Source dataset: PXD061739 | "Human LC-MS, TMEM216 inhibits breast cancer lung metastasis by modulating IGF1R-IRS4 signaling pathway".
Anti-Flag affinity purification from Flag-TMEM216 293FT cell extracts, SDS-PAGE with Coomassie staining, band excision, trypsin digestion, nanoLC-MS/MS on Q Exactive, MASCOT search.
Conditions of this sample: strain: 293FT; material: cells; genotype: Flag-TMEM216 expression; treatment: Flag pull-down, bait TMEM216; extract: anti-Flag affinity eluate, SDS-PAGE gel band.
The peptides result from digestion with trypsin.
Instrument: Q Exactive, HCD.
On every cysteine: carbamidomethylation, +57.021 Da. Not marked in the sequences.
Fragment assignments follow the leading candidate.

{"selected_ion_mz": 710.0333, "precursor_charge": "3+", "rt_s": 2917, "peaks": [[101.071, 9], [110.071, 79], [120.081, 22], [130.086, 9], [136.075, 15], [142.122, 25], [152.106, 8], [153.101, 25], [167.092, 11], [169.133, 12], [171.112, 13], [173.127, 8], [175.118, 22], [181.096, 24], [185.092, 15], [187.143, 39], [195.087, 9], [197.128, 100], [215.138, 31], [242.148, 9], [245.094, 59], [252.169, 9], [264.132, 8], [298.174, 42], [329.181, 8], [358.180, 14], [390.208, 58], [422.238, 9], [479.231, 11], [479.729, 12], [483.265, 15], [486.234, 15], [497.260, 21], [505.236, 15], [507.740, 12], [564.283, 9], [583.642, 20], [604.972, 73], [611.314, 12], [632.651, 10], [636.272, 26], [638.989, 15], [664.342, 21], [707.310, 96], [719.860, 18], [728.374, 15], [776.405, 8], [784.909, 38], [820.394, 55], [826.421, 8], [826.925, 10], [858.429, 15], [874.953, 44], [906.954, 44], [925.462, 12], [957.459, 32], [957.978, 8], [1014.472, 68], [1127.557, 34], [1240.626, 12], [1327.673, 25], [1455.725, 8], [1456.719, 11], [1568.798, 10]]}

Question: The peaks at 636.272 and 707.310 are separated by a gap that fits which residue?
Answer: With a residue mass of 71.037, alanine (A) matches the gap of 71.038.

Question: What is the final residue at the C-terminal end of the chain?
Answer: Arginine, symbol R.

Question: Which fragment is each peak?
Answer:
101.071 immonium Q
110.071 immonium H
167.092 internal GH-CO
171.112 internal LG
175.118 y_1
187.143 a_2
195.087 internal GH
197.128 b_2-H2O
215.138 b_2
242.148 internal LQ
245.094 internal PM[Oxidation]
298.174 b_3-H2O
329.181 internal LQS
358.180 internal PM[Oxidation]L
390.208 y_3
479.231 y_8++
479.729 y_8++ iso1
486.234 internal PM[Oxidation]LQ
505.236 y_4
507.740 y_9++
564.283 y_10++
604.972 y_16+++
636.272 y_5
664.342 y_12++
707.310 y_6
719.860 y_13-NH3++
728.374 y_13++
776.405 y_14-NH3++
784.909 y_14++
820.394 y_7
858.429 y_15++
874.953 y_16-CH4SO++
906.954 y_16++
957.459 y_8
1014.472 y_9
1127.557 y_10
1327.673 y_12
1455.725 y_13
1456.719 y_13 iso1
1568.798 y_14

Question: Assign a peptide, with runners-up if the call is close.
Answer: LTTPM[Oxidation]LQSLLGHLAMDSQR (secure, 99%)